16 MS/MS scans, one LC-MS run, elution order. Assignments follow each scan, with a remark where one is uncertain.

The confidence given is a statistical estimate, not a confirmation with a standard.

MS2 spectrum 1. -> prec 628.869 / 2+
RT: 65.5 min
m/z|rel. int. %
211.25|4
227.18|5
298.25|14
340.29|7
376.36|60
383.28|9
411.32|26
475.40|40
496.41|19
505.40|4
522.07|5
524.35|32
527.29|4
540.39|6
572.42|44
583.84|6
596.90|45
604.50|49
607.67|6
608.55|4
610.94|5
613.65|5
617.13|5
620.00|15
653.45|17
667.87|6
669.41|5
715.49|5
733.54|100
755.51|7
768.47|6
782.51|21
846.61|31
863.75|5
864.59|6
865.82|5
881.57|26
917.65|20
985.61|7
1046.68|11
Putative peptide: LPEAIEEVK[TMT6plex] (secure, 99%)
Species: Homo sapiens
Annotation: 733.54 = y4, 376.36 = y1, 604.50 = y3, 572.42 = y8++, 475.40 = y2, 846.61 = y5, 411.32 = b4, 881.57 = b8, 782.51 = b7, 917.65 = y6, 496.41 = a5, 653.45 = b6, 620.00 = precursor-H2O++, 1046.68 = y7, 383.28 = a4, 340.29 = b3, 715.49 = y4-H2O, 211.25 = b2

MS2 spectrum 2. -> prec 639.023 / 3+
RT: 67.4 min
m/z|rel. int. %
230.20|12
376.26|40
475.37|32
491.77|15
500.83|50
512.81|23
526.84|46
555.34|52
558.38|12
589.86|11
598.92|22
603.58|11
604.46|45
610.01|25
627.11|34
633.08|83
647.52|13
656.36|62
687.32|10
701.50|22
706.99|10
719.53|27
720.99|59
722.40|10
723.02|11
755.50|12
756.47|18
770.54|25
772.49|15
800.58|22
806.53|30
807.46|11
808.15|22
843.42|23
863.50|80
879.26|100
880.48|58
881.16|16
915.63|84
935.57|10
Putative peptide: [TMT6plex]-LLSSAVDHGSDEVK[TMT6plex] (secure, 99%)
Species: Homo sapiens
Annotation: 915.63 = b7, 633.08 = precursor-H2O+++, 863.50 = y6, 656.36 = b11++, 720.99 = b12++, 555.34 = b9++, 500.83 = y7++, 526.84 = b8++, 604.46 = y3, 376.26 = y1, 475.37 = y2, 806.53 = y5, 719.53 = y4, 770.54 = b13++, 800.58 = b6, 598.92 = b10++ or y9-H2O++, 701.50 = b5, 647.52 = b11-H2O++, 558.38 = y8++, 589.86 = b10-H2O++, 807.46 = y5 isotope, 687.32 = y11++

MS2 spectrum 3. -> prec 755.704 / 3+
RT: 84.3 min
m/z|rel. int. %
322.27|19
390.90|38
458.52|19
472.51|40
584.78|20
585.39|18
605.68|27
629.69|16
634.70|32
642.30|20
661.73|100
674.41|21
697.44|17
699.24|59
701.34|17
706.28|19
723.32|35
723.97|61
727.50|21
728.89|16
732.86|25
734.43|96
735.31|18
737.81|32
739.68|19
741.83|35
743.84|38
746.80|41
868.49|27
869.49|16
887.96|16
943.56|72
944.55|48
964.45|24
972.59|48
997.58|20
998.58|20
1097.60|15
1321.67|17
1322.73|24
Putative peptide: [TMT6plex]-LNEHGYPQVEGFVQDM[Oxidation]R picked at isotope +1 (uncertain, 45%) / [TMT6plex]-LNEHGYPQVEGFVQ[Deamidated]DM[Oxidation]R (outside chance, 30%) / [TMT6plex]-LN[Deamidated]EHGYPQVEGFVQDM[Oxidation]R (outside chance, 15%)
A deamidated peptide is hard to tell from a heavier isotope of the unmodified one.
Annotation for the leading candidate: 661.73 = y11++, 943.56 = b6, 699.24 = b10++, 944.55 = b6 isotope, 472.51 = b6++, 390.90 = b5++, 723.32 = b4, 634.70 = b9++, 868.49 = y7, 727.50 = b11++, 997.58 = y8, 584.78 = b8++, 322.27 = y2, 1321.67 = y11, 869.49 = y7 isotope

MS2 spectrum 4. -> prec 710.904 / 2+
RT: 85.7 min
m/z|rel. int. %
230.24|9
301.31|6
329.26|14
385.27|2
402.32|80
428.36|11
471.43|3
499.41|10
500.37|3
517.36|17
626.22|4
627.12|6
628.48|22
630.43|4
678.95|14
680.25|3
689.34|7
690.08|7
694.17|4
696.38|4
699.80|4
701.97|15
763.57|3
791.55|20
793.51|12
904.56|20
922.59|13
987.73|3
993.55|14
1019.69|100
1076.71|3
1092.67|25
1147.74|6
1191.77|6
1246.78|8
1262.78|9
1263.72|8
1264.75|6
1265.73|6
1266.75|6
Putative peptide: [TMT6plex]-VVAEYLN[Deamidated]GAVR (secure, 99%)
Species: Homo sapiens
Annotation: 1019.69 = b7, 402.32 = y4, 1092.67 = y10, 628.48 = b4, 904.56 = b6 or y8-H2O, 791.55 = b5, 517.36 = y5, 701.97 = precursor-H2O++, 329.26 = b1, 993.55 = y9, 922.59 = y8, 793.51 = y7, 428.36 = b2, 499.41 = b3, 1246.78 = b10, 301.31 = a1, 1147.74 = b9, 630.43 = y6, 471.43 = a3, 763.57 = a5, 1076.71 = b8, 385.27 = y4-NH3

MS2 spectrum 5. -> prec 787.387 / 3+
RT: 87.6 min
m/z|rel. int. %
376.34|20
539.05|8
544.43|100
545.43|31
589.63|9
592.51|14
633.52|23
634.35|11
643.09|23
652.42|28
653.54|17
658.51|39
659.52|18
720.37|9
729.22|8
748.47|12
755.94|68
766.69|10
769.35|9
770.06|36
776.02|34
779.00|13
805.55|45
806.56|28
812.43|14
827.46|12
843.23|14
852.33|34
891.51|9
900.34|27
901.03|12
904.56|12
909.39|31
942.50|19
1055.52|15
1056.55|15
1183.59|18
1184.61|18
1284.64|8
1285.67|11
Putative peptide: [TMT6plex]-C[Carbamidomethyl]YVC[Carbamidomethyl]DQQTN[Deamidated]GVFNPAK[TMT6plex] (probable, 85%) / something unlisted (outside chance, 15%)
Species: Homo sapiens
Annotation: 544.43 = y3, 805.55 = y5, 658.51 = y4, 852.33 = b12++, 909.39 = b13++ or b5-H2O, 545.43 = y3 isotope, 652.42 = b3, 806.56 = y5 isotope, 643.09 = b8++, 376.34 = y1, 1183.59 = b7, 659.52 = y4 isotope, 1055.52 = b6, 812.43 = b4, 592.51 = b7++, 904.56 = y6, 589.63 = y9++, 769.35 = b11-H2O++, 729.22 = b10++, 1284.64 = b8, 539.05 = y8++

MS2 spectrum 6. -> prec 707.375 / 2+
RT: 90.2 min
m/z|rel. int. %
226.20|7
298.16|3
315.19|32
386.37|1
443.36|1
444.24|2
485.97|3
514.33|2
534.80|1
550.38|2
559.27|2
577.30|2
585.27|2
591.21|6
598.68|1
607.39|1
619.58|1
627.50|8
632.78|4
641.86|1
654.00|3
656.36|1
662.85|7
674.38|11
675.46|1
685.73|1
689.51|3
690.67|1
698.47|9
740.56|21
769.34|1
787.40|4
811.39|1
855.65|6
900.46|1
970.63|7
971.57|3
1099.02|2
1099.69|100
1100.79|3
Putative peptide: [TMT6plex]-GVQIIDDEPQA (secure, 99%)
Species: Homo sapiens
Annotation: 1099.69 = b8, 315.19 = y3, 740.56 = b5, 674.38 = y6, 698.47 = precursor-H2O++, 627.50 = b4, 970.63 = b7, 855.65 = b6, 787.40 = y7, 298.16 = y3-NH3, 1100.79 = b8 isotope, 971.57 = b7 isotope, 514.33 = b3, 444.24 = y4, 675.46 = y6 isotope, 386.37 = b2

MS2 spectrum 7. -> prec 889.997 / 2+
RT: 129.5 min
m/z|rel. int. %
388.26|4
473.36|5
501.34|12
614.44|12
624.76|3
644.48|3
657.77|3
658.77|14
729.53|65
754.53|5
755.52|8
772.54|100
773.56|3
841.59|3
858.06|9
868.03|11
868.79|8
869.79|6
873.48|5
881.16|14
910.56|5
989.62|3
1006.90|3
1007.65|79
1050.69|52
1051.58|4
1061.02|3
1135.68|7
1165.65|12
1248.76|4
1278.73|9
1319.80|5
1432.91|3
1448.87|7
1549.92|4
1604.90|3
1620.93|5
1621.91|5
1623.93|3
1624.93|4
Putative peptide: [TMT6plex]-TGLIDYN[Deamidated]QLALTAR (secure, 99%)
Species: Homo sapiens
Annotation: 772.54 = y7, 1007.65 = b7, 729.53 = b5, 1050.69 = y9, 881.16 = precursor-H2O++, 614.44 = b4, 1165.65 = y10, 501.34 = b3, 1278.73 = y11, 755.52 = y7-NH3, 1448.87 = y13, 1135.68 = b8, 754.53 = y7-H2O, 1319.80 = b10, 473.36 = a3, 1051.58 = y9 isotope, 1248.76 = b9, 388.26 = b2, 644.48 = y6, 1604.90 = b13, 1432.91 = b11, 773.56 = y7 isotope, 989.62 = b7-H2O

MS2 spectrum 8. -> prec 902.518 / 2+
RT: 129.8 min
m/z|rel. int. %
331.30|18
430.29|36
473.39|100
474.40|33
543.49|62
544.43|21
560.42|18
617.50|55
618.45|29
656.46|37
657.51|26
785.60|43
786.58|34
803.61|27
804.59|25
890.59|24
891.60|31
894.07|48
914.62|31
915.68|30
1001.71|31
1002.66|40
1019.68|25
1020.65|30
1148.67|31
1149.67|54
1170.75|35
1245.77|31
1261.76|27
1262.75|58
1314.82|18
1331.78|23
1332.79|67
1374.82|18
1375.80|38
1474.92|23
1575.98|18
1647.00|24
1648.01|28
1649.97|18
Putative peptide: [TMT6plex]-TVIIEQ[Deamidated]SWGSPK[TMT6plex] (secure, 99%)
Species: Homo sapiens
Annotation: 473.39 = y2, 543.49 = b3, 617.50 = y4, 785.60 = b5, 656.46 = b4, 430.29 = b2, 1170.75 = b8-NH3, 474.40 = y2 isotope, 1001.71 = b7, 914.62 = b6, 1148.67 = y8, 618.45 = y4 isotope, 803.61 = y5, 1261.76 = y9, 1019.68 = y7, 890.59 = y6, 1331.78 = b10, 544.43 = b3 isotope, 560.42 = y3, 1314.82 = b10-NH3, 331.30 = b1, 1374.82 = y10

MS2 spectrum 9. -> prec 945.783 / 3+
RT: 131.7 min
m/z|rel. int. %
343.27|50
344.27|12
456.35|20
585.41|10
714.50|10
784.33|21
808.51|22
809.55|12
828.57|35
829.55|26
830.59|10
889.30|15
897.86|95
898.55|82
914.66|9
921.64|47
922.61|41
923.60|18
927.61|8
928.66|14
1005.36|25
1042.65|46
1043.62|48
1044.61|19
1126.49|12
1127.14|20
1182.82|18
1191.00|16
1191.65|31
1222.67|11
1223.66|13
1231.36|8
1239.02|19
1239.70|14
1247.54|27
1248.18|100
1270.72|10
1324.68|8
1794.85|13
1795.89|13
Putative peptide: [TMT6plex]-EFN[Deamidated]GMINGETNENIDVNEELPAR (uncertain, 50%) / [TMT6plex]-EFNGMIN[Deamidated]GETNENIDVNEELPAR (outside chance, 35%) / something unlisted (outside chance, 15%)
Too few site-determining ions to place the modification firmly.
Species: Homo sapiens
Annotation for the leading candidate: 897.86 = b14++, 343.27 = y3, 1042.65 = y9, 828.57 = y7, 1247.54 = b20++, 784.33 = b12++, 456.35 = y4, 1239.02 = y22++, 1191.00 = b19++, 1126.49 = b18++, 1222.67 = b9, 714.50 = y6, 585.41 = y5, 927.61 = y8

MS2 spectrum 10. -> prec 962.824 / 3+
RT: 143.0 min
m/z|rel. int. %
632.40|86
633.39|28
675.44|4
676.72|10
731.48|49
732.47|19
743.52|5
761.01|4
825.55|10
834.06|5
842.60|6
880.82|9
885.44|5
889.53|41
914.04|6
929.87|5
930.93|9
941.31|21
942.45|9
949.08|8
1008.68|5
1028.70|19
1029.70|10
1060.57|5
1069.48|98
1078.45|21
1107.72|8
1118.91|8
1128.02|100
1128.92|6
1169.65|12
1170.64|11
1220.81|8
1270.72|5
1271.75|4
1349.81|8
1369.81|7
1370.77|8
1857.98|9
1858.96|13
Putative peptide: [TMT6plex]-QNAAEVVDLTVDEDEPTVVPTTSAR picked at isotope +1 (favoured, 80%) / something unlisted (outside chance, 20%)
Annotation: 1128.02 = b19++, 1069.48 = b18-H2O++, 632.40 = y6, 731.48 = y7, 633.39 = y6 isotope, 1078.45 = b18++, 1028.70 = y10 or b17++, 732.47 = y7 isotope, 1858.96 = b15 isotope, 1169.65 = b9, 1170.64 = b9 isotope, 825.55 = b6-NH3, 1857.98 = b15, 1369.81 = b11, 842.60 = b6, 1270.72 = b10, 743.52 = b5, 1271.75 = b10 isotope

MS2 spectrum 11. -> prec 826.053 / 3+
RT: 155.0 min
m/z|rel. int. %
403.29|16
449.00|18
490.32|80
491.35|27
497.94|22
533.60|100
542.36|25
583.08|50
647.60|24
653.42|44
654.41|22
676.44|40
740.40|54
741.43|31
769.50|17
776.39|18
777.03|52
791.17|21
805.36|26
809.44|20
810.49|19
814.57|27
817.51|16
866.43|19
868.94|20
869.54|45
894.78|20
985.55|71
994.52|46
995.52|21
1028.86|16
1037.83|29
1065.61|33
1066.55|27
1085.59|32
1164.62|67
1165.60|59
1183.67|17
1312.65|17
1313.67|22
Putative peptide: [TMT6plex]-VSGS[Phospho]PEQAVEENLSSYSLDR (favoured, 80%) / [TMT6plex]-VS[Phospho]GSPEQAVEENLSSYSLDR (outside chance, 15%)
Too few site-determining ions to place the modification firmly.
Species: Homo sapiens
Annotation for the leading candidate: 490.32 = y4, 1164.62 = b9, 1165.60 = b9 isotope, 740.40 = y6, 994.52 = b7, 653.42 = y5, 1065.61 = b8, 741.43 = y6 isotope, 1037.83 = b17++, 1066.55 = b8 isotope, 491.35 = y4 isotope, 542.36 = b4-H3PO4, 647.60 = b10++, 654.41 = y5 isotope, 497.94 = b7++, 995.52 = b7 isotope, 809.44 = y7-H2O, 868.94 = b14++, 866.43 = b6, 776.39 = b13-H3PO4++, 1312.65 = y11, 1183.67 = y10, 403.29 = y3

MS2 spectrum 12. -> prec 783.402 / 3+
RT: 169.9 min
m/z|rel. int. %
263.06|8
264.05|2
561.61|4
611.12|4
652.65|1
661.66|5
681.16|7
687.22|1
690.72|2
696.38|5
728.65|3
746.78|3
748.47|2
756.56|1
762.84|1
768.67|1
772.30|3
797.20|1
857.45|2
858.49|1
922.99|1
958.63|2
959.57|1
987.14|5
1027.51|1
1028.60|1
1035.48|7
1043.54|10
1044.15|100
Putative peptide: [TMT6plex]-TGTQMPIYVTGITNHQNPF (probable, 90%)
Species: Homo sapiens
Annotation: 1043.54 = b17++, 263.06 = y2, 681.16 = b11-H2O++, 661.66 = b10++, 611.12 = b9++, 746.78 = b12++, 857.45 = y7, 748.47 = b5, 958.63 = b7, 858.49 = y7 isotope, 1027.51 = y9, 1028.60 = y9 isotope, 959.57 = b7 isotope

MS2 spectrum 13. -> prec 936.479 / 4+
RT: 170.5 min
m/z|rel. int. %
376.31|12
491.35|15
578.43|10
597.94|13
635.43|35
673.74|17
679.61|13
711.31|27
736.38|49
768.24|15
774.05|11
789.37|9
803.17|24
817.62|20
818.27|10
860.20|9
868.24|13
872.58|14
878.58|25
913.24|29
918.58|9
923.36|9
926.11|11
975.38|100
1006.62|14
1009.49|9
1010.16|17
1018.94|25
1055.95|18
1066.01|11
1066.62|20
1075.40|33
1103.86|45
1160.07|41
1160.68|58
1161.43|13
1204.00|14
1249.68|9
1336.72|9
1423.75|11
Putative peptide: [TMT6plex]-ISDAITHLNPENVTDVSLGISSNEQDQGSDK[TMT6plex] picked at isotope +1 (uncertain, 50%) / [TMT6plex]-ISDAITHLN[Deamidated]PENVTDVSLGISSNEQDQGSDK[TMT6plex] (outside chance, 30%) / [TMT6plex]-ISDAITHLNPEN[Deamidated]VTDVSLGISSNEQDQGSDK[TMT6plex] (outside chance, 20%)
A deamidated peptide is hard to tell from a heavier isotope of the unmodified one.
Species: Homo sapiens
Annotation for the leading candidate: 975.38 = b16++, 1103.86 = b19++, 1160.07 = b20++, 635.43 = y4, 1075.40 = b18++, 711.31 = b11++ or b5-H2O, 878.58 = y6, 1018.94 = b17++, 817.62 = b13++, 768.24 = b12++, 491.35 = y2, 1204.00 = b21++, 1006.62 = y7, 597.94 = b9++, 868.24 = b14++, 376.31 = y1, 1423.75 = y11, 578.43 = y3, 1249.68 = y9, 1336.72 = y10

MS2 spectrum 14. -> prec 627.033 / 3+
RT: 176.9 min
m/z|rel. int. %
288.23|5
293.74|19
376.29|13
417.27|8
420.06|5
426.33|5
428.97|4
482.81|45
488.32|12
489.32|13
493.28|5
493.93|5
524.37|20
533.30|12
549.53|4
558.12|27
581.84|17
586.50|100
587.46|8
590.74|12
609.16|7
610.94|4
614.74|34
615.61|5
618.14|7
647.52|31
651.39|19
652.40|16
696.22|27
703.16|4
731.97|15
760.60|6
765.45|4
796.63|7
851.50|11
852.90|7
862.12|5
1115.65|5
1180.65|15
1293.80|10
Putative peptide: [TMT6plex]-TYVEEITDLPIK[TMT6plex] (secure, 99%)
Species: Homo sapiens
Annotation: 586.50 = y3, 482.81 = b6++, 647.52 = b9++, 696.22 = b10++, 524.37 = b7-H2O++, 293.74 = y3++, 581.84 = b8-H2O++, 1180.65 = b8, 489.32 = y2, 376.29 = y1, 590.74 = b8++, 533.30 = b7++, 851.50 = b5, 1293.80 = b9, 587.46 = y3 isotope, 796.63 = y5-H2O

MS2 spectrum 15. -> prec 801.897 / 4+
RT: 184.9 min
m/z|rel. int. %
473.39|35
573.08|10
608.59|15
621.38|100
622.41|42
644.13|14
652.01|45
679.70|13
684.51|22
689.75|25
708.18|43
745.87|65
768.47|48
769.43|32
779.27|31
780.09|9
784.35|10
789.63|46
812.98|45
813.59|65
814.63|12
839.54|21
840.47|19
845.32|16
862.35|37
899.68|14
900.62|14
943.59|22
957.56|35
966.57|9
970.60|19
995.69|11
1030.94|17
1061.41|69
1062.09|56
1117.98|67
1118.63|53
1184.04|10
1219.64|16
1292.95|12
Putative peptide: [TMT6plex]-VTAGNDEVEAAAQAAGIHDAIMAFPEGYR picked at isotope +1 (uncertain, 40%) / [TMT6plex]-VTAGN[Deamidated]DEVEAAAQAAGIHDAIMAFPEGYR (outside chance, 15%) / something unlisted (uncertain, 45%)
A deamidated peptide is hard to tell from a heavier isotope of the unmodified one.
Annotation for the leading candidate: 621.38 = y5, 1061.41 = b20++, 1117.98 = b21++, 768.47 = y6, 622.41 = y5 isotope, 473.39 = a3, 779.27 = b14++, 839.54 = y7, 970.60 = y8, 1030.94 = y20++, 608.59 = b10++, 644.13 = b11++, 899.68 = b17++, 679.70 = b12++, 573.08 = b9++

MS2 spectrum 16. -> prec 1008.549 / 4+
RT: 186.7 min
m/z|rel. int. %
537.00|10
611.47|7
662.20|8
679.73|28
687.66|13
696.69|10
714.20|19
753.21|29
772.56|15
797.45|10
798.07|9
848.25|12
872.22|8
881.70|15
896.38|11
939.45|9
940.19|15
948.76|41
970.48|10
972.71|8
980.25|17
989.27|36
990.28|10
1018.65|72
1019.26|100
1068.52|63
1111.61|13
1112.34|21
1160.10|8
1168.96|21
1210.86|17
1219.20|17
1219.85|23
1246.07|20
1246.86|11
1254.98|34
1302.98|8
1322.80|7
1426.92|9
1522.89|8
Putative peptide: [TMT6plex]-TVGTALSSSGMTSIATNSVPPVSSAAPK[TMT6plex]PTSWAAIAR picked at isotope +1 (probable, 90%)
Species: Homo sapiens
Annotation: 1018.65 = y18++, 1068.52 = y19++, 948.76 = b18++, 989.27 = b19-H2O++, 1254.98 = y23++, 679.73 = y18+++, 1168.96 = y21++, 714.20 = y11++, 1219.20 = y22++, 772.56 = b6, 1111.61 = y20++, 848.25 = b16++, 797.45 = b15++, 939.45 = b18-H2O++, 1426.92 = y11, 1302.98 = b26++ or y24-NH3++, 1522.89 = b14, 972.71 = y9, 872.22 = y15++, 611.47 = b11++, 1322.80 = b12

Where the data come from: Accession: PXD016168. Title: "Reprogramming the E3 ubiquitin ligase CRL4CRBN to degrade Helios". Sample source (organism): Homo sapiens. Urea lysis, reduction/alkylation, methanol/chloroform precipitation, LysC/trypsin digestion, TMT 11-plex labelling, high-pH reversed-phase fractionation into 24 pooled fractions; nanoLC 190 min gradient on Orbitrap Fusion Lumos. Sample conditions: run type: fraction series; strain: Jurkat; material: cells; health: T-cell acute lymphoblastic leukemia cell line; time: 4 hours; tmt channels: vehicle (DMSO) x3, ALV1 1 µM, ALV2 1 µM; fraction: 16. Enzymatic digestion was performed using trypsin. Mass spectrometer Orbitrap Fusion Lumos, fragmentation CID. MS2 resolution: low (0.5 m/z tolerance).